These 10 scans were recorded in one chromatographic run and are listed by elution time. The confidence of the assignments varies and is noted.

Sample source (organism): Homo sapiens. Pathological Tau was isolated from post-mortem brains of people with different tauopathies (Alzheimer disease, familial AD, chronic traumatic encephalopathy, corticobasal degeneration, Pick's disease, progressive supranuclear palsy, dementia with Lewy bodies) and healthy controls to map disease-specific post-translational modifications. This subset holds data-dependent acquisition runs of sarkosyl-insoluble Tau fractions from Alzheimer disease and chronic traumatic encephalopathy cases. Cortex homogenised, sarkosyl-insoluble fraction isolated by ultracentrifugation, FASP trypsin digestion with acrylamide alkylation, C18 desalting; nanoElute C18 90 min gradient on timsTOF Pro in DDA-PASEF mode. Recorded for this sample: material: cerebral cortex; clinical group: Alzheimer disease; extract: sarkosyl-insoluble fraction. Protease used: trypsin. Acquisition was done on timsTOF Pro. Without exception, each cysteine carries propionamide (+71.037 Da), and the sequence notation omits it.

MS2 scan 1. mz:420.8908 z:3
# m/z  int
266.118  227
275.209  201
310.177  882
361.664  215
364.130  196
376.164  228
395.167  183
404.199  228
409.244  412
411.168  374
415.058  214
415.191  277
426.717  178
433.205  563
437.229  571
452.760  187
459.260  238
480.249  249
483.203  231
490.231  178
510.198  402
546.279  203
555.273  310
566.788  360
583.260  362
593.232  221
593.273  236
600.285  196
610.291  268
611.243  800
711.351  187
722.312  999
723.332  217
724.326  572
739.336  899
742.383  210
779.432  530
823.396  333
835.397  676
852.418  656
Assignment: KTDHGAEIVYK (confidence 0.99)
Molecular formula: C56H89N15O18; Mass error: -0.3 ppm; Intensity explained: 44%; Cleavages seen: 6 of 10
Ion assignments: b7-NH3+ = 722.312; b7+ = 739.336; y2+ = 310.177; b8-NH3+ = 835.397; b8+ = 852.418; y7+ = 779.432; y3+ = 409.244; y10++ = 566.788; b6+ = 610.291; b6-NH3+ = 593.273; b7-NH3++ = 361.664; internal HGAE = 395.167; b8++ = 426.717

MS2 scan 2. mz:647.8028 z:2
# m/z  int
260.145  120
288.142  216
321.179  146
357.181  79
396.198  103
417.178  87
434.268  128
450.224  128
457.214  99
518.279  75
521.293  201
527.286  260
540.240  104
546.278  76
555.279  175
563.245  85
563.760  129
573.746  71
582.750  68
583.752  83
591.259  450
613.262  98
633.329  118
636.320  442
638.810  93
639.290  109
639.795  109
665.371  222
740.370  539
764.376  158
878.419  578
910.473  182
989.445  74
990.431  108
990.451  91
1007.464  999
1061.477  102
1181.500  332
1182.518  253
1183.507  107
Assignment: ICENQDSISSK (confidence 0.99)
Molecular formula: C51H87N15O22S; Mass error: +3.1 ppm; Intensity explained: 59%; Cleavages seen: 9 of 10
Ion assignments: y9+ = 1007.464; y8+ = 878.419; y10++ = 591.259; y6+ = 636.320; y10+ = 1181.500; b2+ = 288.142; y5+ = 521.293; y7+ = 764.376; y3+ = 321.179; y4+ = 434.268; a2+ = 260.145; prec-NH3++ = 639.290; prec-NH3++ isotope = 639.795; y9-NH3+ = 990.431; b9+ = 1061.477; y9-H2O+ isotope = 990.451; b3+ = 417.178; y9-H2O+ = 989.445; y10-NH3++ = 582.750

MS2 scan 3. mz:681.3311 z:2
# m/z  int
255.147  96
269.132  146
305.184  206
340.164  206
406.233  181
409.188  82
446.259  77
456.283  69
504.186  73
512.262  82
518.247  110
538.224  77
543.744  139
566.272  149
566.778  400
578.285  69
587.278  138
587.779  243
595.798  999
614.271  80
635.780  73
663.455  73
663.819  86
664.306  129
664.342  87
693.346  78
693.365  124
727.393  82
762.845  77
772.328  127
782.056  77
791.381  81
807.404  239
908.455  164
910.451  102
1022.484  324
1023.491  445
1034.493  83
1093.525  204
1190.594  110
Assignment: GNPANTNCLTASK (confidence 0.99)
Molecular formula: C54H92N18O21S; Mass error: +5.2 ppm; Intensity explained: 48%; Cleavages seen: 8 of 12
Ion assignments: y11++ = 595.798; y9+ = 1022.484; y7+ = 807.404; y3+ = 305.184; b4+ = 340.164; y10+ = 1093.525; y4+ = 406.233; y8+ = 908.455; y11-NH3++ = 587.278; y6+ = 693.365; y11+ = 1190.594; b6-NH3+ = 538.224; internal NTNC = 504.186

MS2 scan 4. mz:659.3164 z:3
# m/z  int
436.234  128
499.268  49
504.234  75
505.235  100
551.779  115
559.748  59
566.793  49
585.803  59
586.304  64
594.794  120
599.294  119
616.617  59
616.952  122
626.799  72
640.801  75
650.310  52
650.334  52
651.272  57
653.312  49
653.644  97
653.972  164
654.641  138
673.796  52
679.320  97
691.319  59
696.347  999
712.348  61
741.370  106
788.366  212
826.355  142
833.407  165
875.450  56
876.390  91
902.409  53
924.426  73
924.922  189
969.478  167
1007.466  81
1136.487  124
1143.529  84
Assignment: KPVCNQVECHPYFNR (confidence 0.99)
Molecular formula: C86H130N26O24S2; Mass error: +4.1 ppm; Intensity explained: 64%; Cleavages seen: 10 of 14
Ion assignments: y5+ = 696.347; b8+ = 969.478; y6+ = 833.407; y12++ = 826.355; y3+ = 436.234; y8+ = 1136.487; y14+++ isotope = 616.952; y4+ = 599.294; b6+ = 741.370; prec-NH3+++ = 653.644; y5-NH3+ = 679.320; b9+ = 1143.529; y7+ = 1007.466; y7++ = 504.234; b10++ = 640.801; y14++ = 924.426; internal PVCNQV = 712.348; y14+++ = 616.617; y8-H2O++ = 559.748; y10-NH3++ = 673.796; b4+ = 499.268; prec-H2O+++ = 653.312

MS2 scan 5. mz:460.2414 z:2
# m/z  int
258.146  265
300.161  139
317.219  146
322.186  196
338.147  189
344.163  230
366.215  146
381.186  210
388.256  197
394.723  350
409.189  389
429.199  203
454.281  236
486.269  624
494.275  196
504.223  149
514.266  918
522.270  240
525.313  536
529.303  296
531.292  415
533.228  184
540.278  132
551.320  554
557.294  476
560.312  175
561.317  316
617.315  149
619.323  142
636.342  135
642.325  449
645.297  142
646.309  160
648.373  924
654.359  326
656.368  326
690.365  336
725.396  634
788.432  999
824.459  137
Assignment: MGT(-h2o)PYLQK (confidence 0.90)
Molecular formula: C42H66N10O11S; Mass error: +5.3 ppm; Intensity explained: 27%; Cleavages seen: 4 of 7
Ion assignments: y7+ = 788.432; y5+ = 648.373; y4+ = 551.320; y7++ = 394.723; y2-NH3+ = 258.146; internal T(-h2o)PY = 344.163; y3+ = 388.256

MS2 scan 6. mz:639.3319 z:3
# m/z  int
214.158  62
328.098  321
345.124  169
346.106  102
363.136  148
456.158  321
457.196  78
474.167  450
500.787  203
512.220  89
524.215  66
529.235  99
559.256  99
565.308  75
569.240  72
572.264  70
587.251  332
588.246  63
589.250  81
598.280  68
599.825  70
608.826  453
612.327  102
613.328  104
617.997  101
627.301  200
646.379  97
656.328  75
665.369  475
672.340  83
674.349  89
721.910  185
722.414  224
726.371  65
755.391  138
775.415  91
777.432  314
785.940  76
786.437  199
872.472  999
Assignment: (fo)-EGMQLISEKPETEAVVK (confidence 0.80)
Ion assignments: y8+ = 872.472; y12++ = 665.369; y11++ = 608.826; b4+ = 474.167; b5+ = 587.251; b4-H2O+ = 456.158; b3-H2O+ = 328.098; y14-NH3++ = 777.432; y13++ isotope = 722.414; y9++ = 500.787; internal PETEAV = 627.301; y13++ = 721.910; b3+ = 346.106; a5+ = 559.256; y6+ = 646.379; y7+ = 775.415; internal PETE = 457.196; y14++ = 785.940; y10++ = 565.308; b5-H2O+ = 569.240; y11-H2O++ = 599.825

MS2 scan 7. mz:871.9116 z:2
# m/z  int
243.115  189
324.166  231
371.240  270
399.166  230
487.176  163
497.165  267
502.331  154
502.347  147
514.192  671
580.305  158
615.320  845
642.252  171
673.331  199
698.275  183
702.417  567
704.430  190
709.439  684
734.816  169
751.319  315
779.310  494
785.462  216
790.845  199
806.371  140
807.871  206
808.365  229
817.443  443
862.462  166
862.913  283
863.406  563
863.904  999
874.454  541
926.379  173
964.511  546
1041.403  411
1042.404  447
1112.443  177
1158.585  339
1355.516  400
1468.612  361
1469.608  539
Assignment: unknown

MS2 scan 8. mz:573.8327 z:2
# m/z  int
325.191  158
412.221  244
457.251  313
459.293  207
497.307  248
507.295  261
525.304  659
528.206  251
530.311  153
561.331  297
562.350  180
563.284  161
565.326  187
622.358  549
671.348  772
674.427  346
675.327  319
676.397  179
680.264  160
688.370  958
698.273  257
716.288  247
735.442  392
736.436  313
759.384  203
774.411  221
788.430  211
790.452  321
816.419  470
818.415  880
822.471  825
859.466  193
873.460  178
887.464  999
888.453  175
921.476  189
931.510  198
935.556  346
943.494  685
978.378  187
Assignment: QT(-h2o)LSIYQALK (confidence 0.90)
Molecular formula: C53H87N13O15; Mass error: +5.6 ppm; Intensity explained: 53%; Cleavages seen: 7 of 9
Ion assignments: b8+ = 887.464; b6+ = 688.370; y7+ = 822.471; b6-NH3+ = 671.348; b5+ = 525.304; y5+ = 622.358; b7+ = 816.419; y6+ = 735.442; y8+ = 935.556; b5-H2O+ = 507.295; a5+ = 497.307; b4+ = 412.221; a7+ = 788.430; y4+ = 459.293; a8+ = 859.466; b3+ = 325.191

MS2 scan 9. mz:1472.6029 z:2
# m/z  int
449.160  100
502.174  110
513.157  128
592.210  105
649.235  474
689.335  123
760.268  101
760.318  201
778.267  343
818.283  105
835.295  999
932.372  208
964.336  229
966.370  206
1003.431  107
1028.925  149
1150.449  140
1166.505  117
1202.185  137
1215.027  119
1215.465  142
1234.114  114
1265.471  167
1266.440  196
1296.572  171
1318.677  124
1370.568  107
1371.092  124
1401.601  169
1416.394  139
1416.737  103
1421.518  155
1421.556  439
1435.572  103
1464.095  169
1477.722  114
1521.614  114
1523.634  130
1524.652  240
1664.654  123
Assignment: EDMAALEKDYEEVGVDSVEGEGEEEGE (confidence 0.90)
Molecular formula: C120H182N28O56S; Mass error: -2.1 ppm; Intensity explained: 52%; Cleavages seen: 12 of 26
Ion assignments: y8+ = 835.295; y6+ = 649.235; y14+ = 1421.556; y7+ = 778.267; y9+ = 964.336; b7+ = 760.318; prec-NH3++ = 1464.095; y12+ = 1265.471; y11+ = 1150.449; b13+ = 1523.634; b10+ = 1166.505; b9+ = 1003.431; b25++ = 1370.568; y5+ = 592.210; y7-H2O+ = 760.268

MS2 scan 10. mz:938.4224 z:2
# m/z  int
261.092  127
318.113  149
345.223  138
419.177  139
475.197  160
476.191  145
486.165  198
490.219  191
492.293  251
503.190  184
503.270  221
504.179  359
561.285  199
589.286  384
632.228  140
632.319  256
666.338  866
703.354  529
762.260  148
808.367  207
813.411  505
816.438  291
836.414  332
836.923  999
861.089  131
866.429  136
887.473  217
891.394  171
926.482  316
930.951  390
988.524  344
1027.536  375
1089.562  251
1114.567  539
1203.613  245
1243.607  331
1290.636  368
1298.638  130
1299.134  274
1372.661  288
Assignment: MEGN(deam)AEESTLFCFAVR (confidence 0.50); MEGNAEESTLFCFAVR selected as M+1 (confidence 0.45)
The extra dalton could be deamidation or an isotope peak.
Ion assignments for the leading candidate: y5+ = 666.338; y9+ = 1114.567; y6+ = 813.411; y8+ = 1027.536; b5+ = 504.179; y10+ = 1243.607; y7+ = 926.482; y11+ = 1372.661; y4+ = 492.293; y14++ = 808.367; b5-H2O+ = 486.165; b3+ = 318.113; b7+ = 762.260; y3+ = 345.223; b2+ = 261.092